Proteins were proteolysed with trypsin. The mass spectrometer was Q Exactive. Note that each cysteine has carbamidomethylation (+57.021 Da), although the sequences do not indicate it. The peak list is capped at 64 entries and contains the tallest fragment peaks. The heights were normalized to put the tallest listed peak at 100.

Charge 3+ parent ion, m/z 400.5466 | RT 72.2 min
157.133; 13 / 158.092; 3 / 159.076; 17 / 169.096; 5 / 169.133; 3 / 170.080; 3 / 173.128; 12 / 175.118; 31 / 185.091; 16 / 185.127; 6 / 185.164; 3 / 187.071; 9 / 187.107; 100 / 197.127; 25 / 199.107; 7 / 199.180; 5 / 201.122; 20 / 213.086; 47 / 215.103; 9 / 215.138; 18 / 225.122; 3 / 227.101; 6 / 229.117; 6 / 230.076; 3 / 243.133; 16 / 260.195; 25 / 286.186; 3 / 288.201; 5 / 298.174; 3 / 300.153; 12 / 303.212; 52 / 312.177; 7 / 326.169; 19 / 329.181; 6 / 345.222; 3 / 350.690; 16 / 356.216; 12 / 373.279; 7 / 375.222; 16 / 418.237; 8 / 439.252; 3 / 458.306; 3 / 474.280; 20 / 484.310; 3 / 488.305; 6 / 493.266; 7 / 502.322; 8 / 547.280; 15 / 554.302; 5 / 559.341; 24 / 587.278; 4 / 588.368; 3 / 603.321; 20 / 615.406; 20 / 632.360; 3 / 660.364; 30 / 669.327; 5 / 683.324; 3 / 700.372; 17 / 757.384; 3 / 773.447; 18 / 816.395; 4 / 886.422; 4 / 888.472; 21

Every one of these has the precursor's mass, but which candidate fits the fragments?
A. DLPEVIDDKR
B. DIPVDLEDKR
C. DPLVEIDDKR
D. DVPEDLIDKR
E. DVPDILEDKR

E
Matched b and y ions stand at 5 for A, 7 for B, 5 for C, 6 for D and 9 for E.

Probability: 99%
Ion assignments: 158.092 is y1-NH3, 175.118 is y1, 187.107 is a2, 215.103 is b2, 286.186 is y2-NH3, 303.212 is y2, 326.169 is int PDI, 329.181 is y8+++, 356.216 is int ILE, 418.237 is y3, 439.252 is int PDIL, 493.266 is y8++, 547.280 is y4, 660.364 is y5, 683.324 is int PDILED, 773.447 is y6, 888.472 is y7